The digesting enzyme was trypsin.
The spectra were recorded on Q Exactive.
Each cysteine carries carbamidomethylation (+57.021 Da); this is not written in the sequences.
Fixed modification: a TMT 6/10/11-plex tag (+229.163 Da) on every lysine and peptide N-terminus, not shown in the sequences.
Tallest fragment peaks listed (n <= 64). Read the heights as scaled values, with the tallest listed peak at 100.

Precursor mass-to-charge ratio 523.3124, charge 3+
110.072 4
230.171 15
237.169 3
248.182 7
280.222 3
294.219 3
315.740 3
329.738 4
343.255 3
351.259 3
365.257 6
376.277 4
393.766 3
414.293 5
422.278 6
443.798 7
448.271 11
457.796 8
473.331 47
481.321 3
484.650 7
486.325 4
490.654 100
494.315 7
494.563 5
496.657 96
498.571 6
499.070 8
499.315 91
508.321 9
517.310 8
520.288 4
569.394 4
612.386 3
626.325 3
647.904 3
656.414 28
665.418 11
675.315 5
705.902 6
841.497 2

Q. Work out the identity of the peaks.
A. y1 +K = 376.28 | y2 +P = 473.33 | y2^2 = 237.17 | b1^2 +K = 294.22 | b2^2 +A = 329.74 | b3^2 +A = 365.26 | b4^2 +G = 393.77 | b5^2 +G = 422.28 | b6^2 +A = 457.80 | b7-H3PO4^2 = 499.32 | p-H3PO4^3 = 490.65 | p-H2O^3 = 517.31 | whole tag = 230.17

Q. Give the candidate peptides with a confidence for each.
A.
1. KAAGGAT(ph)PK - 0.99

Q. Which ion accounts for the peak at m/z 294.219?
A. m/z 294.219 is labelled b1^2, which refers to the first residue (K), charge 2+.

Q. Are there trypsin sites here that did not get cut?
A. 1, after K1.

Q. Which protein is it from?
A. Histone H1.2 (H1-2, P16403), residues 140 to 148.

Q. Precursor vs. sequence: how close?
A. The m/z calculates to 523.3107, so the error is +3.2 ppm.